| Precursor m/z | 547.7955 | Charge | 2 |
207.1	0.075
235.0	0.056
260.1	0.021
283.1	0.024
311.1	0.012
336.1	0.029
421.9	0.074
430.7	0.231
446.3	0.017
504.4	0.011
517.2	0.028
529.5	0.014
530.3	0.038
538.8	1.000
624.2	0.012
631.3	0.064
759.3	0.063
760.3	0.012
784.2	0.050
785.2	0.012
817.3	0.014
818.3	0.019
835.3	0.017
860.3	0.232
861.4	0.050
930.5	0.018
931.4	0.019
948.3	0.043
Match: SFTQNSGLIK
Reliability: 0.99
Modifications: none; Chemical formula: C48H79N13O16; Theoretical neutral mass: 1093.5768 Da; Precursor error: -0.3 ppm; Bond coverage: 6 of 9; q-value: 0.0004; Residues the ladder does not order: S1-F2, S6-L8
Peak identities: a2 = 207.1 | b2 = 235.0 | y2 = 260.1 | b3 = 336.1 | y8-H2O^2+ = 421.9 | y8^2+ = 430.7 | y5 = 517.2 | p-H2O^2+ = 538.8 | y6 = 631.3 | y7 = 759.3 | y7 isotope = 760.3 | b8-H2O = 817.3 | b8-NH3 = 818.3 | b8 = 835.3 | y8 = 860.3 | y8 isotope = 861.4 | b9-NH3 = 931.4 | b9 = 948.3

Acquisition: Sample conditions: run type: standard; material: synthetic tryptic peptide pool. Instrument used: Orbitrap Fusion ETD. Fragmentation used: CID. MS2 resolution: low (0.5 m/z tolerance). The peptides are synthetic standards.